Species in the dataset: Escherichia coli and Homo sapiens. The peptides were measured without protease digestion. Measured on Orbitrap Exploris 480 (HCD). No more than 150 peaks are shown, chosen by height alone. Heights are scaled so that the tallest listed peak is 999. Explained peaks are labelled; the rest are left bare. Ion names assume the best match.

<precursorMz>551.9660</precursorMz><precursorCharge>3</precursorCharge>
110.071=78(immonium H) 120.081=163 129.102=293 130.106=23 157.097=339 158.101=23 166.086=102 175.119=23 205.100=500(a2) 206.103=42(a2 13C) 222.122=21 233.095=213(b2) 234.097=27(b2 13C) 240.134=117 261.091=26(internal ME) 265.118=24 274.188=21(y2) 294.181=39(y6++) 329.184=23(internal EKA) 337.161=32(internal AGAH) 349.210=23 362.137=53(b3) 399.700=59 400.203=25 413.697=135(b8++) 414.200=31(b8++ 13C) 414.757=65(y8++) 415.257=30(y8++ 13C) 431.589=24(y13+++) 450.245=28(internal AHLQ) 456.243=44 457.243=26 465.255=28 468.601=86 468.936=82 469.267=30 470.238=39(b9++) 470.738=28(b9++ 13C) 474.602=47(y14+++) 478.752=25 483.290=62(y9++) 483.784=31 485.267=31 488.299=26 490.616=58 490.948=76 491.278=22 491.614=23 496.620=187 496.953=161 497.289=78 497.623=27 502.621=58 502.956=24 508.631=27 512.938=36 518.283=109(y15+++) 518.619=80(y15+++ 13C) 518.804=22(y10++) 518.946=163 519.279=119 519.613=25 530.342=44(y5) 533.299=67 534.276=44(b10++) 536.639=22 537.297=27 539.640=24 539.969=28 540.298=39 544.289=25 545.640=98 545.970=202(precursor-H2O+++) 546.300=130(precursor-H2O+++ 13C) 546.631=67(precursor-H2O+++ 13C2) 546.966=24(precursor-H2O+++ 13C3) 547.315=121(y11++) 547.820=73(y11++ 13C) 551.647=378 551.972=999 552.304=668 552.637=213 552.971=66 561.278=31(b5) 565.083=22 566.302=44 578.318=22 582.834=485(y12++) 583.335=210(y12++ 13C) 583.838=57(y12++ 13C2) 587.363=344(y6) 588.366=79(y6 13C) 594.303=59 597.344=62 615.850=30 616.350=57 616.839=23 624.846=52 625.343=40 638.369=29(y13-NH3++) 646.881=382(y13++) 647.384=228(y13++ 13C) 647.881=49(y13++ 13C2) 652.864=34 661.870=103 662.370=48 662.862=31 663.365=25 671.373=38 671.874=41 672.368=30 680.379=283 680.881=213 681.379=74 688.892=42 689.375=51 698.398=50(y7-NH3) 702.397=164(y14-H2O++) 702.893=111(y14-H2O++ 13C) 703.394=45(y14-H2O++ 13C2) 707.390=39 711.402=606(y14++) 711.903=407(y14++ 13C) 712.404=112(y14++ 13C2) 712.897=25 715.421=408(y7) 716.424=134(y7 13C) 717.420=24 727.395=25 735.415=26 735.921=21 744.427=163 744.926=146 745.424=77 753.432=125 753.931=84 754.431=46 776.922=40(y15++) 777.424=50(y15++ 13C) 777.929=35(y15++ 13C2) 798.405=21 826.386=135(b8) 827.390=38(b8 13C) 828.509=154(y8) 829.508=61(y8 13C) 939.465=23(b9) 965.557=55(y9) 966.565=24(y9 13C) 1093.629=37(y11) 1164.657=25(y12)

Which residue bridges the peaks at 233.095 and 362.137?
It works out to 129.042, which fits glutamate (E) (residue mass 129.043).

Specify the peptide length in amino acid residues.
The peptide is 16 residues long.

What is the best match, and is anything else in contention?
TMEKAGAHLQGGAKRV
Confidence in the match: secure
Alternatives: nothing close